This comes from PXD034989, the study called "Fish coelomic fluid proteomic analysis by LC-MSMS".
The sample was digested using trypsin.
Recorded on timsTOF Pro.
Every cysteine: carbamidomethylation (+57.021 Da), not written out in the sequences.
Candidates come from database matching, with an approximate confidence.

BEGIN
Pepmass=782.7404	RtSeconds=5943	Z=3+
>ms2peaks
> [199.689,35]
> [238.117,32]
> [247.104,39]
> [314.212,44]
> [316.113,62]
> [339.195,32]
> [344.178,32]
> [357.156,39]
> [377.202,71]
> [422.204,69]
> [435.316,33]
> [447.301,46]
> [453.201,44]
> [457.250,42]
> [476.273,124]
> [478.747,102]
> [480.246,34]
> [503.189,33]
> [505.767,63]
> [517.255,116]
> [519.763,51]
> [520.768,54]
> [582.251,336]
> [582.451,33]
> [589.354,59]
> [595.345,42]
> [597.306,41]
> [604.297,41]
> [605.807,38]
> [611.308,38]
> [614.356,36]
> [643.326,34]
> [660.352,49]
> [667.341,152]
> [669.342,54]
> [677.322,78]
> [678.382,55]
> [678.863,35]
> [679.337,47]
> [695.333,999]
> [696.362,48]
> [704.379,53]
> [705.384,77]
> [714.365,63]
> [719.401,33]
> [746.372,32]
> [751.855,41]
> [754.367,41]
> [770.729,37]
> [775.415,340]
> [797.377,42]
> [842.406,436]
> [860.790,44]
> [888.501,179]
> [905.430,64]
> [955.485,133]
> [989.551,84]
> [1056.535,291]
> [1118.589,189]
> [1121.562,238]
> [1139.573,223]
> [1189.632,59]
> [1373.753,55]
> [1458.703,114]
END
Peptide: HVTDEIFLTTAETIADLVTEK
P(correct): 0.99
Not ruled out: nothing close
Modifications: none | Elemental formula: C104H168N24O37 | Theoretical neutral mass: 2345.2002 Da | Bonds covered: 15 of 20 | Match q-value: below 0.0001 | Neutral mass: 2345.199 Da | Residues the ladder does not order: H1-D4, T19-K21
Interpreted peaks: b(6) (695.333); b(7) (842.406); y(7) (775.415); b(5) (582.251); b(9) (1056.535); b(10)-18 (1139.573); y(10) (1118.589); y(8) (888.501); a(6) (667.341); b(8) (955.485); y(4) (476.273); b(13) (1458.703); y(9) (989.551); b(6)-18 (677.322); y(3) (377.202); y(11) (1189.632); y(5) (589.354); y(6) (704.379); b(9)-18^2 (519.763); y(13)^2 (696.362); b(12)^2 (679.337); b(4) (453.201); b(11)-18^2 (605.807); y(6)-17^2 (344.178)